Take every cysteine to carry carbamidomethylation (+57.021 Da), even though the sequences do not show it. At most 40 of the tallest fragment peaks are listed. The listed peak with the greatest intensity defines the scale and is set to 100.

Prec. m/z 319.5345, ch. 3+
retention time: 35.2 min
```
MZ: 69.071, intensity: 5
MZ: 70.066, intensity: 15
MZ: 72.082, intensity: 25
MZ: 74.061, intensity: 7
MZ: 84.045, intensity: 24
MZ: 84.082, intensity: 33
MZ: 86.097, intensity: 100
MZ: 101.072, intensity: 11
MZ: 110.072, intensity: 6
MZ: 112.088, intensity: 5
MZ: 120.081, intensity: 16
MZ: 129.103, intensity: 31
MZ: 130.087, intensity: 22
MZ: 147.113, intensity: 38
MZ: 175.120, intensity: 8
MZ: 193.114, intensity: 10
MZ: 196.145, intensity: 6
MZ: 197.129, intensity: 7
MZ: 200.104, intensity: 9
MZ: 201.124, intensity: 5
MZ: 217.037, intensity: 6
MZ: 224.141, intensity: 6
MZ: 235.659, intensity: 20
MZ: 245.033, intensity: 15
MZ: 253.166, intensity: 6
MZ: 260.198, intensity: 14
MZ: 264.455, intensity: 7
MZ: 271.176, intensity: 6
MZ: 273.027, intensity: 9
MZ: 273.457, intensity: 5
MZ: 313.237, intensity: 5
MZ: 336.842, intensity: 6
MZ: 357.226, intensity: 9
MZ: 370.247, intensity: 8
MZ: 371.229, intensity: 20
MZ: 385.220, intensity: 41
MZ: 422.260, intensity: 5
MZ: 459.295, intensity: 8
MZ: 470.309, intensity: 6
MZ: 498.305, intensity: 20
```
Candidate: IRDLAQLK (confidence 98%)
Molecular formula: C42H77N13O12; Precursor error: +0.2 ppm; Bonds covered: 5 of 7; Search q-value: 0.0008
Peaks accounted for: 74.061 = y1++, 84.045 = imm. Q-NH3, 84.082 = imm. K-NH3, 86.097 = imm. L/I, 101.072 = imm. Q, 112.088 = imm. R-NH3, 129.103 = y1-H2O, 130.087 = y1-NH3, 147.113 = y1, 193.114 = b3++, 200.104 = AQ internal, 253.166 = b2-NH3, 260.198 = y2, 357.226 = a3, 370.247 = y3-H2O, 371.229 = y3-NH3, 385.220 = b3, 422.260 = y7++, 459.295 = y4, 470.309 = a4, 498.305 = b4

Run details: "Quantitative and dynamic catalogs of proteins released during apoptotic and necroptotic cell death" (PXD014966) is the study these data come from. Taxonomy: Homo sapiens. The sample: time: 3 h; method: label-free. The protein sample was treated with trypsin for digestion. Acquired with HCD fragmentation.